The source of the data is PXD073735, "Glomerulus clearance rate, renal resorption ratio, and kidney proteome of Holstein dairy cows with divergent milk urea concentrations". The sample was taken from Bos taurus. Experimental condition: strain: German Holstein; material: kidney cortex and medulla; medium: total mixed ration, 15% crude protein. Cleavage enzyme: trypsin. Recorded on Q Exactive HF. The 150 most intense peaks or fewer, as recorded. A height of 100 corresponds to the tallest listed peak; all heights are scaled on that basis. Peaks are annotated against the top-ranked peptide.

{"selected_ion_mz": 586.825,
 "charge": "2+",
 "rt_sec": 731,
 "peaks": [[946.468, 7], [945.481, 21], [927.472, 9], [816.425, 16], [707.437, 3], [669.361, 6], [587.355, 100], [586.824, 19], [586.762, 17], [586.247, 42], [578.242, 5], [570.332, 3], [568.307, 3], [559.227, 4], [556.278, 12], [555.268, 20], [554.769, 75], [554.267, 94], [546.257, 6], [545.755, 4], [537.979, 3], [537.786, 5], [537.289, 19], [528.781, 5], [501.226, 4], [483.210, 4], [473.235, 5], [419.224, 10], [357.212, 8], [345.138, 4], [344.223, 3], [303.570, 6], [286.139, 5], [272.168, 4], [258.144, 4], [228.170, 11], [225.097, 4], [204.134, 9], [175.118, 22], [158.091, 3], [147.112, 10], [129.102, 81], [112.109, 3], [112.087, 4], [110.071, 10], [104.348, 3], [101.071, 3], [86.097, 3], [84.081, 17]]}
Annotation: 147.112 (y1 +K) | 204.134 (y2 +G) | 419.224 (y4 +SQ) | 556.278 (y5 +H) | 669.361 (y6 +L) | 945.481 (y8 +EF) | 537.289 (y9^2 +K) | 228.170 (b2 +VK) | 357.212 (b3 +E) | 129.102 (y1-H2O) | 927.472 (y8-H2O) | 528.781 (y9-NH3^2) | 586.824 (p^2) | 84.081 (Imm-K-NH3) | 86.097 (Imm-L/I) | 101.071 (Imm-Q) | 110.071 (Imm-H) | 537.786 (y9^2 13C)
Sequences that fit: {"VKEFLHSQGK": "99%"}
Theoretical neutral mass: 1171.6350 Da | Backbone bonds with an ion: 8 of 9 | Measured neutral mass: 1171.635 Da | Order not shown by the fragments: S7-Q8